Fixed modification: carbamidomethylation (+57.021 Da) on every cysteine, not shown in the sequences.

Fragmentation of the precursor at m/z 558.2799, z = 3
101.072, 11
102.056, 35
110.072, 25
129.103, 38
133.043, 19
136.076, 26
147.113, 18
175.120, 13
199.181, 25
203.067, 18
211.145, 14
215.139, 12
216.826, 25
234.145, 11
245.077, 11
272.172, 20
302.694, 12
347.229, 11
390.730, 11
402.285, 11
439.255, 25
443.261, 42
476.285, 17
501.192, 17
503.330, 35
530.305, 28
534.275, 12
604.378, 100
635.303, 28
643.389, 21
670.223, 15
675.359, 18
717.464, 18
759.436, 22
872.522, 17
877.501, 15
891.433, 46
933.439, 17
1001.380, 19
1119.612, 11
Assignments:
- Q immonium, 101.072
- E immonium, 102.056
- y1-H2O, 129.103
- y1, 147.113
- a2, 215.139
- y4, 443.261
- y8, 933.439
Best hit: LEQGQAIDDLM(+15.99)PAQK [0.60]; alternatively none of these [0.40]
Precursor neutral mass: 1671.818 Da
Another precursor seems to contribute: CNEEHPAYLASDEITTVRK/4 at m/z 559.02, with y3 402.285, y4 503.330, y5 604.378, b5 670.223, y6 717.464, b8 1001.380

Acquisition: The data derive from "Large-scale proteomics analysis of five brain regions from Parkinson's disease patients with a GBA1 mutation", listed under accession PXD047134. The sample comes from Homo sapiens. The sample: material: brain tissue; clinical group: idiopathic Parkinson's disease. Protein digestion was performed with trypsin. Recorded with HCD fragmentation (instrument: Q Exactive HF).